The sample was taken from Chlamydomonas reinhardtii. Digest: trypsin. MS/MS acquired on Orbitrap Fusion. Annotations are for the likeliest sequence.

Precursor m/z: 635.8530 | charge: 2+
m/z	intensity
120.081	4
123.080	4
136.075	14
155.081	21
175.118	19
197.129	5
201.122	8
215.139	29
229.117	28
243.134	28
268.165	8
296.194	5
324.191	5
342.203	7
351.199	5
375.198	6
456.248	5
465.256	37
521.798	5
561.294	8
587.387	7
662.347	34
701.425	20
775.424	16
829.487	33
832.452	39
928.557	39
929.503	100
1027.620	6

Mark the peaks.
175.118 = y1 +R; 375.198 = y3 +AE; 561.294 = y5 +SV; 662.347 = y6 +T; 775.424 = y7 +L; 832.452 = y8 +G; 929.503 = y9 +P; 465.256 = y9^2; 521.798 = y10^2 +L; 229.117 = b2 +LD; 342.203 = b3 +L; 456.248 = y4-18; 324.191 = b3-18; 201.122 = a2; 155.081 = int PG; 197.129 = int LT-18; 215.139 = int LT; 268.165 = int LPG

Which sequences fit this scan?
LDLPGLTSVAER
Confidence in the match: high, 99%
Alternatives: none close

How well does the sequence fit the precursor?
Computed m/z 635.8537, giving -1.1 ppm error.

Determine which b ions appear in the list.
b2 and b3.